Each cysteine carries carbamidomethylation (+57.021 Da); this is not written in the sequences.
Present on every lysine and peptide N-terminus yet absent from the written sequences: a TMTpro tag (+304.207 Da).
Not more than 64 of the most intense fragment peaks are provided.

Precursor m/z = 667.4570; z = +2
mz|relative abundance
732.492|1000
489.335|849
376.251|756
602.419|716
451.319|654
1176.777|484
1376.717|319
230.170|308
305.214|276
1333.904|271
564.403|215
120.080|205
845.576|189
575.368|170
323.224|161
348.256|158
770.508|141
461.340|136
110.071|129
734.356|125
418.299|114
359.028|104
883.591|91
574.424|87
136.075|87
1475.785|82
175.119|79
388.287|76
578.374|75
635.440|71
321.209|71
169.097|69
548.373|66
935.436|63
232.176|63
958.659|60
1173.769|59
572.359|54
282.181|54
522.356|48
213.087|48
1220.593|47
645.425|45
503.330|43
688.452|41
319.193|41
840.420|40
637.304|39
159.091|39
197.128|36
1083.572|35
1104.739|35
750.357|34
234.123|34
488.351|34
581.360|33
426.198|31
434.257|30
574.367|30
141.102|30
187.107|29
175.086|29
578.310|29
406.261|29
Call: ALIPLAK - 0.99
Modifications: only the fixed ones; Monoisotopic mass: 1332.8990 Da; Precursor error: +0.3 ppm; Share of listed intensity explained: 56%; Bond coverage: 6 of 6; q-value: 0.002; Protein: Transmembrane protein 132A (Tmem132a, Q922P8); Protein's organism: Mus musculus; Precursor neutral mass: 1332.899 Da; Order taken from the database: none
Ion assignments: y4 = 732.492; b2 = 489.335; b1 = 376.251; b3 = 602.419; y1 = 451.319; intact tag = 305.214; precursor = 1333.904; y5 = 845.576; a1 = 348.256; a2 = 461.340; b6 = 883.591; a3 = 574.424; y3 = 635.440; y6 = 958.659; internal PLA = 282.181; y2 = 522.356

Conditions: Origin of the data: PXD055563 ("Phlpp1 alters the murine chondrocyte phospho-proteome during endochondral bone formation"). Source species: Mus musculus. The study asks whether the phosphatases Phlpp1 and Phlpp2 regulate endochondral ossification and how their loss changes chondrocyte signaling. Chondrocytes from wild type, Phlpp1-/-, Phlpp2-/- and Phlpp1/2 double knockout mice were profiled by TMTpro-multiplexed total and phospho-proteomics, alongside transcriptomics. The sample: material: chondrocytes; extract: total protein (unenriched); fraction: 10. Protease: trypsin. Run on Orbitrap Fusion Lumos.